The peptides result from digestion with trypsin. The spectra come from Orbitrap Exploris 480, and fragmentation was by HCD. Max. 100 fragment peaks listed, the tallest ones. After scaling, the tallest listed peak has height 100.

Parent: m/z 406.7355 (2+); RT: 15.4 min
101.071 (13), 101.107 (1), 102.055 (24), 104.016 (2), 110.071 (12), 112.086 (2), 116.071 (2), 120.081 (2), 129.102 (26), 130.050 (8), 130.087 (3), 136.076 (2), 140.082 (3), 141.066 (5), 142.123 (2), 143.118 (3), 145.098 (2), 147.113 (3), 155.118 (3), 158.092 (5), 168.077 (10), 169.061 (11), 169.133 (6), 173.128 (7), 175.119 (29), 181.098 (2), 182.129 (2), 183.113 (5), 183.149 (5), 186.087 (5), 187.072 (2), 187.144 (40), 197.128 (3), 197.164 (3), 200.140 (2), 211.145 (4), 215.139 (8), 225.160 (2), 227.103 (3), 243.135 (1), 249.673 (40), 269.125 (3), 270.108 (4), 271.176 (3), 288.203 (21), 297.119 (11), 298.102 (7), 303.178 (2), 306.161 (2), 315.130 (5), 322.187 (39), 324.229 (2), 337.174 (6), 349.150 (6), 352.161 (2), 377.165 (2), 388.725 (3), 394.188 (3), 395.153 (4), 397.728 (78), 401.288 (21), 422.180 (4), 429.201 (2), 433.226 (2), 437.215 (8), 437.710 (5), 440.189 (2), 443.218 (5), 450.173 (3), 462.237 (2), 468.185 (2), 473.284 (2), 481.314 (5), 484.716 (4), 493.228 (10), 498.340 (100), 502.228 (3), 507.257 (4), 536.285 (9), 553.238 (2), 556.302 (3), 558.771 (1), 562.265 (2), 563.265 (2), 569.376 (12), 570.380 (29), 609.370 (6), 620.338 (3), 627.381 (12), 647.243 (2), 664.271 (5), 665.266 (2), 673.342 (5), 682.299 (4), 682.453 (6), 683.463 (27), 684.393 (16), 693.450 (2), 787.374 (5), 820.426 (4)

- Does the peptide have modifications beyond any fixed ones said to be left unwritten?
  None to report.

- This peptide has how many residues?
  Residue count: 7.

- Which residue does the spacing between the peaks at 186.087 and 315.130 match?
  The residue matching the gap of 129.043 is glutamate (E), residue mass 129.043.

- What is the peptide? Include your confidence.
  QGEPLLR, 99%

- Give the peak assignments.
  101.07  a1
102.06  E immonium
112.09  R-NH3 immonium
158.09  a2
168.08  b2-H2O
169.06  b2-NH3
175.12  y1
183.15  int. PL-CO
186.09  b2
187.07  int. GE
211.15  int. PL
227.10  int. EP
249.67  y4²⁺
271.18  y2-NH3
288.20  y2
297.12  b3-H2O
298.10  b3-NH3
315.13  b3
324.23  int. PLL
395.15  b4-NH3
397.73  parent-H2O²⁺
401.29  y3
481.31  y4-NH3
498.34  y4
507.26  b5-H2O
609.37  y5-H2O
620.34  b6-H2O
627.38  y5

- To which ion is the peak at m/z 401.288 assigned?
  Assignment for m/z 401.288: y3, i.e. the last 3 residues (LLR), charge 1+.

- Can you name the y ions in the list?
  y1, y2, y3, y4 and y5.